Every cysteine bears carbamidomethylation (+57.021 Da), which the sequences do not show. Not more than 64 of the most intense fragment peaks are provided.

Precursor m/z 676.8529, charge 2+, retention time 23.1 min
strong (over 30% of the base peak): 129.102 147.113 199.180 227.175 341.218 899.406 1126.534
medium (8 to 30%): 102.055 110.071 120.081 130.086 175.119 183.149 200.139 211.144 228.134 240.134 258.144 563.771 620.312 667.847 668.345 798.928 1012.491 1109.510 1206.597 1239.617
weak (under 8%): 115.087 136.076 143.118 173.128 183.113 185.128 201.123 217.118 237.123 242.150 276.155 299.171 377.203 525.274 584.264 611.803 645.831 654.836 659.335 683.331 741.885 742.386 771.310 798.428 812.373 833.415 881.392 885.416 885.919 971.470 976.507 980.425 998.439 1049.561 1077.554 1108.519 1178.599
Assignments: no ion series assigned
Best match: unassigned
Observed mass: 1351.691 Da

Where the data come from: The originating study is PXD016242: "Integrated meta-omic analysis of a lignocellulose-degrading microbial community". Experimental condition: organism: SEM1b microbial consortium (Ruminiclostridium thermocellum, Coprothermobacter proteolyticus, Methanothermobacter thermautotrophicus and others); material: cells from culture; medium: spruce cellulose medium; time: 13 h. Cleaved with trypsin. Instrument and fragmentation method: Q Exactive, HCD.